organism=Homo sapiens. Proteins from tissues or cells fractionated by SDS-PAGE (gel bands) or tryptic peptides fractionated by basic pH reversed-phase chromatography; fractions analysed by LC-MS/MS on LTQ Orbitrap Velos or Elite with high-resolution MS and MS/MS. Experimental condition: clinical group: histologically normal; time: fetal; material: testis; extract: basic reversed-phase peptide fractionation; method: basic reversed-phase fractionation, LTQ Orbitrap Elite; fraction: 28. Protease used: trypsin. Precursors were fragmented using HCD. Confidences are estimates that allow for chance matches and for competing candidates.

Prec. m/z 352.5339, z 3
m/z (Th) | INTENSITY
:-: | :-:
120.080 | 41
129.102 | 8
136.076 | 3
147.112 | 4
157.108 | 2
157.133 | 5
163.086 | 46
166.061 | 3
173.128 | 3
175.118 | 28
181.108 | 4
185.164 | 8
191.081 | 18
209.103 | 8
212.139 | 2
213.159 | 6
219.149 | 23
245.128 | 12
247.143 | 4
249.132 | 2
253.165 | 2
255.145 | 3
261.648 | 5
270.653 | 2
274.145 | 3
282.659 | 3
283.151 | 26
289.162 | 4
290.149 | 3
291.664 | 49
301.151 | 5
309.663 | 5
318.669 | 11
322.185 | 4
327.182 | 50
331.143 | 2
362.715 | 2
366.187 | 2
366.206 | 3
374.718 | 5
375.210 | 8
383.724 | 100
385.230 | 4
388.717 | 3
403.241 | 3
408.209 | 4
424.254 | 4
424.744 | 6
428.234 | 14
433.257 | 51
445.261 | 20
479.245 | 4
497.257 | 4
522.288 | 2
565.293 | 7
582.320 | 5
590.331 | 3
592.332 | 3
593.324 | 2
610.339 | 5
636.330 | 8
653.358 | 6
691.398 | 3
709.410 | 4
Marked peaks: 120.080 = imm(F), 157.108 = y1-H2O, 163.086 = a1, 175.118 = y1, 181.108 = int AH-CO, 185.164 = int VL-CO, 191.081 = b1, 209.103 = int AH, 213.159 = int VL, 283.151 = y5-NH3^2+, 290.149 = b2, 291.664 = y5^2+, 318.669 = y6-NH3^2+, 322.185 = int LAH, 327.182 = y6^2+, 375.210 = y7-NH3^2+, 383.724 = y7^2+, 408.209 = int HGGR, 424.744 = y8-NH3^2+, 428.234 = y4-NH3, 433.257 = y8^2+, 445.261 = y4, 565.293 = y5-NH3, 582.320 = y5, 636.330 = y6-NH3, 653.358 = y6
Possible peptides:
1. (carb)-FVLAHGGRR, 99%
Modified residues: carbamylation on the N-terminus
Formula: C46H74N18O11
Precursor error: +1.3 ppm
Intensity explained: 77%
Cleavages seen: 6 of 8
Residues whose order the peaks leave open: G6-R8